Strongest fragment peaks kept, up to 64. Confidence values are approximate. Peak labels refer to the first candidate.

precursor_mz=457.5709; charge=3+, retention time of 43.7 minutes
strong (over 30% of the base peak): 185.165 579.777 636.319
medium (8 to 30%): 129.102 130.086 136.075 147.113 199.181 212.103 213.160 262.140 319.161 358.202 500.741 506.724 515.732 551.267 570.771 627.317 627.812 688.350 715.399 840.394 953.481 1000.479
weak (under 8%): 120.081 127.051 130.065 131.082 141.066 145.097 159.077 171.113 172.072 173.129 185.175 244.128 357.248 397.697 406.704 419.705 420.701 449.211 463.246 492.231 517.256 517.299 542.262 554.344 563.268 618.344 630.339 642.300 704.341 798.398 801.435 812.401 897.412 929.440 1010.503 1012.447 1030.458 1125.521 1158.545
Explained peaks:
y1 +K	147.113
y2 +D	262.140
y3 +G	319.161
y5 +WH	642.300
y6 +R	798.398
y7 +M	929.440
y8 +A	1000.479
y8^2	500.741
y9^2 +T	551.267
y10 +G	1158.545
y10^2	579.777
y11^2 +L	636.319
b2 +VL	213.160
y1-H2O	129.102
y1-NH3	130.086
y2-H2O	244.128
y8-NH3^2	492.231
y9-H2O^2	542.262
y10-H2O^2	570.771
y11-H2O^2	627.317
y11-NH3^2	627.812
a2	185.165
GT-CO internal	131.082
GT-H2O internal	141.066
GT internal	159.077
LG internal	171.113
Sequences that fit:
1. VLGTAMRWHGDK	99%
Modified residues: none | Elemental formula: C60H95N19O16S | Calculated mass: 1369.6925 Da | Precursor mass error: -1.2 ppm | Explained intensity: 63% | Bonds covered: 10 of 11 | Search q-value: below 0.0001 | Protein match: THO complex subunit 2 (LOC113508377, A0A7E5X1X0) | Position in protein: 1044-1055 | Organism: Trichoplusia ni | Neutral mass: 1369.691 Da

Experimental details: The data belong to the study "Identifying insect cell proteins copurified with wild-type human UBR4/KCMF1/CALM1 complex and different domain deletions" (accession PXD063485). The sample is from Trichoplusia ni. Sample details: strain: High Five cells; material: purified recombinant human UBR4/KCMF1/CALM1 complex with copurified insect proteins; extract: HisTrap affinity and size-exclusion purification. Protein cleavage by trypsin. Fragment spectra were generated by HCD and measured on Orbitrap Exploris 480.